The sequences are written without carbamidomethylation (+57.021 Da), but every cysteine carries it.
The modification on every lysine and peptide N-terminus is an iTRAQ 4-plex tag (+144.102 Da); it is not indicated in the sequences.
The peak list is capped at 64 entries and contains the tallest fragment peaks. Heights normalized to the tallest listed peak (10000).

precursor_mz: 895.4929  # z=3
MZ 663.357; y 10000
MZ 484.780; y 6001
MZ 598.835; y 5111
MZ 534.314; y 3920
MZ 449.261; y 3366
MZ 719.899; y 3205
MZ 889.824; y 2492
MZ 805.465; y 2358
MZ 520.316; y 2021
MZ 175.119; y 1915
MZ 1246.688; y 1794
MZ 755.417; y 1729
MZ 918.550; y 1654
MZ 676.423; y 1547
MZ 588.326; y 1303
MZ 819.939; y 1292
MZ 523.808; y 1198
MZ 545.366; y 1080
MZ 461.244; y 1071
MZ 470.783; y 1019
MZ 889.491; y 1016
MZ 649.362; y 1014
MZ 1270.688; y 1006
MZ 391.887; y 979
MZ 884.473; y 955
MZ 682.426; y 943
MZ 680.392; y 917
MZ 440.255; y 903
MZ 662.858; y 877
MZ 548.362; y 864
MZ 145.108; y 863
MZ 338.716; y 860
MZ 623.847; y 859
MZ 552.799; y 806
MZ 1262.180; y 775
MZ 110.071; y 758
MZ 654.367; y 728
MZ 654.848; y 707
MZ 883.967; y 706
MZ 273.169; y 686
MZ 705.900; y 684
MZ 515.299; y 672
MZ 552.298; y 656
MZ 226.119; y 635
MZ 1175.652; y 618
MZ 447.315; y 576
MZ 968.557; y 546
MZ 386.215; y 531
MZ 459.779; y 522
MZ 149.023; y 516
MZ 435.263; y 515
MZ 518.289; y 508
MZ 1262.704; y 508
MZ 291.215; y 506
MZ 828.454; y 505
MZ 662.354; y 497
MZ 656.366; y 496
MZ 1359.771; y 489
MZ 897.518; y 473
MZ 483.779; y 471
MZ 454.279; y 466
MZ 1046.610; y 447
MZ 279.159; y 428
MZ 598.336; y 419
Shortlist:
#1 QKHSQAVEELAEQLEQTKR - high, 99%
PTMs: only the fixed ones; Chemical formula: C106[13C]9H194N33[15N]3O37; Precursor error: -1.9 ppm; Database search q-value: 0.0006; Protein: Myosin-9 (MYH9, P35579); Position in protein: 1192-1210; Organism: Homo sapiens; Measured neutral mass: 2683.457 Da; Residues whose order the peaks leave open: S4-Q5
Peak assignments: imm H = 110.07 | whole tag = 145.11 | y1 = 175.12 | b1 = 273.17 | y4²⁺ = 338.72 | b5-H2O²⁺ = 440.26 | y2 = 447.32 | b5²⁺ = 449.26 | y6²⁺ = 459.78 | b6²⁺ = 484.78 | y7-NH3²⁺ = 515.30 | y7²⁺ = 523.81 | b7²⁺ = 534.31 | b2 = 545.37 | y3 = 548.36 | y8²⁺ = 588.33 | b8²⁺ = 598.84 | y9²⁺ = 623.85 | b9-NH3²⁺ = 654.85 | b9²⁺ = 663.36 | y4 = 676.42 | y10²⁺ = 680.39 | b3 = 682.43 | b10²⁺ = 719.90 | b11²⁺ = 755.42 | y5 = 805.47 | b12²⁺ = 819.94 | b13²⁺ = 883.97 | b13²⁺ iso1 = 884.47 | p-H2O³⁺ = 889.49 | p-NH3³⁺ = 889.82 | b5 = 897.52 | y6 = 918.55 | b6 = 968.56 | y7 = 1046.61 | y8 = 1175.65 | y9 = 1246.69 | y10 = 1359.77

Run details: The sample was obtained from Homo sapiens. iTRAQ 4-plex labelled peptides from HCT116 clones, SCX fractionation, reversed-phase LC-MS/MS on LTQ Orbitrap Velos with HCD (and CID) fragmentation. Sample conditions: strain: HCT116; material: cells; health: colorectal cancer; itraq mix: metastatic clone (116, 117) vs non-metastatic parent clone (114, 115). Cleavage enzyme: trypsin. Instrument of acquisition: LTQ Orbitrap Velos.